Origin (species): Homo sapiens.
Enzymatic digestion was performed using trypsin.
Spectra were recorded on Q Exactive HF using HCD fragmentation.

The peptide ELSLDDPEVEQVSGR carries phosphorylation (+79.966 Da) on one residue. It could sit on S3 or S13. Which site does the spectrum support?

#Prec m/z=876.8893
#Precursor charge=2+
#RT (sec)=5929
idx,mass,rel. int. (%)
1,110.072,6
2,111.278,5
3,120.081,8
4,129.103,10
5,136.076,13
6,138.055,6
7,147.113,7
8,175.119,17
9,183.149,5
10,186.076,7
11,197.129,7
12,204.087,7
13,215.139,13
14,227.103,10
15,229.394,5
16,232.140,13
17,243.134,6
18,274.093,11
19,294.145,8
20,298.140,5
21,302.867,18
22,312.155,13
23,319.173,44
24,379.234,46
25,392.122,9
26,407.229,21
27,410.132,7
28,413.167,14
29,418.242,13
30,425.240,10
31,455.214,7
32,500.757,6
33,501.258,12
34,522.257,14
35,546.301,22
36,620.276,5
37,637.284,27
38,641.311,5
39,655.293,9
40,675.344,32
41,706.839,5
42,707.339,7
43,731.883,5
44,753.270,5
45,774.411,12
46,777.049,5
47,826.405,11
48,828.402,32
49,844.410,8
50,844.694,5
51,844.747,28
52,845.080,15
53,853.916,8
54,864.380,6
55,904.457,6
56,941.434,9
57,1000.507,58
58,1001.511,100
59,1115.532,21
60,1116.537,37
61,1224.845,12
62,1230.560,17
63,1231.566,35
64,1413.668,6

S3, not S13, is consistent with y3 at 319.173, y6 at 675.344 and y9 at 1000.507. The modified residue is S3: ELS(+79.97)LDDPEVEQVSGR.

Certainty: 99%
Matched peaks:
175.12 y1
215.14 a2
232.14 y2
243.13 b2
312.16 b3-H3PO4
319.17 y3
392.12 b3-H2O
410.13 b3
418.24 y4
425.24 b4-H3PO4
455.21 int(PEVE)
500.76 y9 2+
546.30 y5
655.29 b6-H3PO4
675.34 y6
706.84 y13-H3PO4 2+
707.34 y13-H3PO4 2+ M+1
753.27 b6
774.41 y7
1000.51 y9
1115.53 y10
1230.56 y11